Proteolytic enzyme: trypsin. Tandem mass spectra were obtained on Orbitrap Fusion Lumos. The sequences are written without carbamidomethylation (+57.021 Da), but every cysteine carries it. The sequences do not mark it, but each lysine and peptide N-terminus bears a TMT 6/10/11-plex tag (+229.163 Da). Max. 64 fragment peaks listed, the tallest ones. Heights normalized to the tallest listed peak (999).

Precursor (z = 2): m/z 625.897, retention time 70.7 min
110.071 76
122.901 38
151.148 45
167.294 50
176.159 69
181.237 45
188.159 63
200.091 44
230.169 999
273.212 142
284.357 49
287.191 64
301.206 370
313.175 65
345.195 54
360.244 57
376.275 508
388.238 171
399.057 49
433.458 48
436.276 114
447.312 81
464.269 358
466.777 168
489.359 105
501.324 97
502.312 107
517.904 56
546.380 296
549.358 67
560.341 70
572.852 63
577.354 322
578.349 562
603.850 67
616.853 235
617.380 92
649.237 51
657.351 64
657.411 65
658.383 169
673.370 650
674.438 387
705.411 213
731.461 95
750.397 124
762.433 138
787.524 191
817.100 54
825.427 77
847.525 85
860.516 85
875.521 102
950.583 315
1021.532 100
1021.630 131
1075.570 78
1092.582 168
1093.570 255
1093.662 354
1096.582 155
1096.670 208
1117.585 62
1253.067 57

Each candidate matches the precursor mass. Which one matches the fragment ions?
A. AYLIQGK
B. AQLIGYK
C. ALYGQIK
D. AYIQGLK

The answer is D.

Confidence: almost certain, 99%
Matched peaks:
- 376.28: y1+
- 489.36: y2+
- 546.38: y3+
- 674.44: y4+
- 787.52: y5+
- 950.58: y6+
- 301.21: b1+
- 464.27: b2+
- 577.35: b3+
- 705.41: b4+
- 762.43: b5+
- 875.52: b6+
- 657.41: y4-NH3+
- 273.21: a1+
- 436.28: a2+
- 549.36: a3+
- 847.53: a6+
- 617.38: prec-NH3++
- 230.17: whole tag